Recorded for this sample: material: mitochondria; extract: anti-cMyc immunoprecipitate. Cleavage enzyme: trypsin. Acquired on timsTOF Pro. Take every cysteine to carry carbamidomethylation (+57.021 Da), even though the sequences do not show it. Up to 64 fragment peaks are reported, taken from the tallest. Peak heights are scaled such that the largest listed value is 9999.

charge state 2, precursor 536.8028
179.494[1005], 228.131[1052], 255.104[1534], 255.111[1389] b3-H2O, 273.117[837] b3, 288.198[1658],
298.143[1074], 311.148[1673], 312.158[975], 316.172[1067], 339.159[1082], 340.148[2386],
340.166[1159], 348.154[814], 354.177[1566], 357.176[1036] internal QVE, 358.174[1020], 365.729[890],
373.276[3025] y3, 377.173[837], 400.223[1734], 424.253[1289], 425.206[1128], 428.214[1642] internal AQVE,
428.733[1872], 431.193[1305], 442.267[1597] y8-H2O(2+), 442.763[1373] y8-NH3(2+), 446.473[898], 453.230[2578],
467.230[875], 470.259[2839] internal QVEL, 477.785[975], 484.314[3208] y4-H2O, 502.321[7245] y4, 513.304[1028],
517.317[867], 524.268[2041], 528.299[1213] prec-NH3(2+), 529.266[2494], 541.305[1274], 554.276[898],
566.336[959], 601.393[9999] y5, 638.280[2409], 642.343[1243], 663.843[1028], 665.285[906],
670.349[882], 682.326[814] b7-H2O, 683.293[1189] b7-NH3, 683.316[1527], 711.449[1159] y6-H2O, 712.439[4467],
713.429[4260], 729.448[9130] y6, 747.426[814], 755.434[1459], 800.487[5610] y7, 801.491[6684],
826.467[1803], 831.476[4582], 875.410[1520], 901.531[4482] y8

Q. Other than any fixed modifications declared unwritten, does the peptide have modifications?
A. No modifications to list.

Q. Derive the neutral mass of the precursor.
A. Subtract 1.00728 from the m/z and multiply the result by 2: 1071.591 Da.

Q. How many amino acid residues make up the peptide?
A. 10 residues long.

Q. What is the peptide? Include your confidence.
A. GNTAQVELIK
Est. probability: 99%